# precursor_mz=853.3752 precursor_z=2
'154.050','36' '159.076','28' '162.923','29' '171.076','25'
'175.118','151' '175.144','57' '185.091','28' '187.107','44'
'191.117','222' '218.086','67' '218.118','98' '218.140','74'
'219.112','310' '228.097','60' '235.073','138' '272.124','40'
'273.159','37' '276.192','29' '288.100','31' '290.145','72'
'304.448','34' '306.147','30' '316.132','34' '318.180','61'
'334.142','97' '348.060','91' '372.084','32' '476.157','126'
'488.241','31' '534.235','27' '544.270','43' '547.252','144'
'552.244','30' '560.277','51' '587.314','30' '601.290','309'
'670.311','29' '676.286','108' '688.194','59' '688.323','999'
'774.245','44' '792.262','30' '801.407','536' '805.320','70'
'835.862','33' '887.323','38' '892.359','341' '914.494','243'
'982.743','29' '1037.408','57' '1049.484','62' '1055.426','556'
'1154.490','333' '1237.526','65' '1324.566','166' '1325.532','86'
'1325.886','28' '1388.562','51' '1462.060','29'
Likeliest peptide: AFVSM(ox)VYSEEGAEDR
Posterior probability: 99%
PTMs: oxidation on M5; Molecular formula: C72H108N18O28S; Precursor mass error: +3.4 ppm; Bond coverage: 8 of 14; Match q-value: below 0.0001; Protein match: Structural maintenance of chromosomes protein 1A (SMC1A, Q14683); Position in protein: 78-92; Precursor neutral mass: 1704.736 Da; Order not fixed by the main ion series: A1-F2, S4-M5, S8-E9, E10-E13
What each peak is:
mz,ion
175.118,y1
191.117,a2
219.112,b2
290.145,y2
316.132,internal VSM(ox)-H2O
318.180,b3
334.142,internal VSM(ox)
534.235,b5-H2O
552.244,b5
587.314,b6-CH4SO
676.286,y6
892.359,y8
1037.408,y9-H2O
1055.426,y9
1154.490,y10
1237.526,y11-CH4SO
1324.566,y12-CH4SO
1388.562,y12

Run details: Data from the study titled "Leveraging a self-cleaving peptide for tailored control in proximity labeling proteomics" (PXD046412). Sample source (organism): Homo sapiens. Sample details: material: cells; extract: streptavidin pull-down of biotinylated proteins. Proteins were digested with trypsin. These spectra were measured on Q Exactive HF. Charge deconvolution was applied to those fragments whose charge was readable.